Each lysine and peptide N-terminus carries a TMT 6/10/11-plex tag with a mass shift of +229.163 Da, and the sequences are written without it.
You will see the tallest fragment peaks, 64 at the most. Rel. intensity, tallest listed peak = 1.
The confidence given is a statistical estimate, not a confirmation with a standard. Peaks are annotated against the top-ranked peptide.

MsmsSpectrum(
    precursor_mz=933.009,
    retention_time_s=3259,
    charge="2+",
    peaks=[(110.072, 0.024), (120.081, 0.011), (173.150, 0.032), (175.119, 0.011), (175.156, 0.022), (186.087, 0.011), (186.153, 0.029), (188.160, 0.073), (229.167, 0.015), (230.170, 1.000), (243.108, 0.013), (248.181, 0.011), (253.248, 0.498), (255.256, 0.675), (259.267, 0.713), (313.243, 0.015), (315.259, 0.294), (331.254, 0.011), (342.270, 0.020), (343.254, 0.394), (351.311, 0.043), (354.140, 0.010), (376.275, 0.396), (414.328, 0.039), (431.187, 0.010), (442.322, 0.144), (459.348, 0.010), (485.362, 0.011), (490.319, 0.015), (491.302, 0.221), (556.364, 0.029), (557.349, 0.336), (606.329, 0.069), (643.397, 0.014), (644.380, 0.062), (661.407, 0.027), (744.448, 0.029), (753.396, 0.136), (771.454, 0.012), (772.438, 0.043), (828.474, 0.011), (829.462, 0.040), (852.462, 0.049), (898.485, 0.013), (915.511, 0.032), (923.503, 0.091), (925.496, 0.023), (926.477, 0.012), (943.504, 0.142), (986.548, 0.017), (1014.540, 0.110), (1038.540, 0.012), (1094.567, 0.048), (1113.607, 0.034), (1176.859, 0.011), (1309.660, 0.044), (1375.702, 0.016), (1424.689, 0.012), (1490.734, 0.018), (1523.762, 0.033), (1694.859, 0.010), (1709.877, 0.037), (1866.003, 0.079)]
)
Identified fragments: whole tag 230.170 | y1 376.275 | b1 343.254 | a1 315.259 | y2 491.302 | b2 442.322 | y4 753.396 | y6 923.503 | y3 606.329 | y5 852.462 | y8 1094.567 | y10 1309.660 | a2 414.328 | b3 556.364 | b7-NH3 925.496 | b4 643.397 | internal GNA 243.108 | b5 771.454 | b6 828.474 | immonium F 120.081
Plausible peptides:
1. IVNSQGNAVFDDK	99%
Elemental formula: C76[13C]8H135N19[15N]2O26
Intensity explained: 47%
Bonds covered: 12 of 12
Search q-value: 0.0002
Protein: Cupin type-1 domain-containing protein (KIW84_061704, A0A9D4W4Y0)
Protein's organism: Pisum sativum
Observed mass: 1864.003 Da

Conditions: The sample analysed here came from Lathyrus oleraceus subsp. oleraceus. Experimental condition: material: seed protein isolate. Digestion of the proteins employed trypsin. The instrument was Q Exactive.